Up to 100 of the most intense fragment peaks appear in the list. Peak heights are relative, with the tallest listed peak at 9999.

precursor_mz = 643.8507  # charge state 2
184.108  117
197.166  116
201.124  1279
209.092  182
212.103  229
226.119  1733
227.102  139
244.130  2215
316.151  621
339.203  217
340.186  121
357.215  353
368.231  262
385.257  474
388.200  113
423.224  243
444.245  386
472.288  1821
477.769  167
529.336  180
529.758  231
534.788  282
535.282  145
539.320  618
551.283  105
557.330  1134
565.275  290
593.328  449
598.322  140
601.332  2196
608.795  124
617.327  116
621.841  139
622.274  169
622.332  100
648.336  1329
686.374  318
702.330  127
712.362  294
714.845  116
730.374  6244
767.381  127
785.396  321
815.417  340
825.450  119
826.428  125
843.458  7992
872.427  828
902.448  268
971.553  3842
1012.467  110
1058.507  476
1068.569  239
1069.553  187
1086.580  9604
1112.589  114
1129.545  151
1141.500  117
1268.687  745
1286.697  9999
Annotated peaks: 1286.697 is prec | 1086.580 is y9 | 843.458 is y7 | 730.374 is y6 | 971.553 is y8 | 244.130 is DK internal | 601.332 is y5 | 472.288 is y4 | 201.124 is b2 | 557.330 is b5 | 316.151 is b3 | 539.320 is b5-H2O | 385.257 is y3 | 593.328 is y10 2+ | 444.245 is b4 | 357.215 is DKL internal | 815.417 is b7 | 686.374 is b6 | 712.362 is y6-H2O | 534.788 is y9-H2O 2+ | 902.448 is b8 | 368.231 is y3-NH3 | 1068.569 is y9-H2O | 1069.553 is y9-NH3 | 529.336 is a5 | 477.769 is y8-NH3 2+ | 535.282 is y9-NH3 2+ | 826.428 is y7-NH3 | 825.450 is y7-H2O | 1112.589 is b10
Peptide call: TVDKLEESPLR
Estimated probability: 99%
Modifications: none | Precursor mass error: -0.7 ppm | Matched intensity: 85% | Bonds covered: 9 of 10 | Organism: Saccharomyces cerevisiae | Precursor neutral mass: 1285.687 Da | Peptide ends: one end was not made by the enzyme

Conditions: Species sampled: Saccharomyces cerevisiae. Sample conditions: material: affinity pull-down eluate. Digestion was done with trypsin. MS used: Orbitrap Fusion Lumos. Processing: isotope clusters collapsed and converted to charge 1; other peaks left as measured.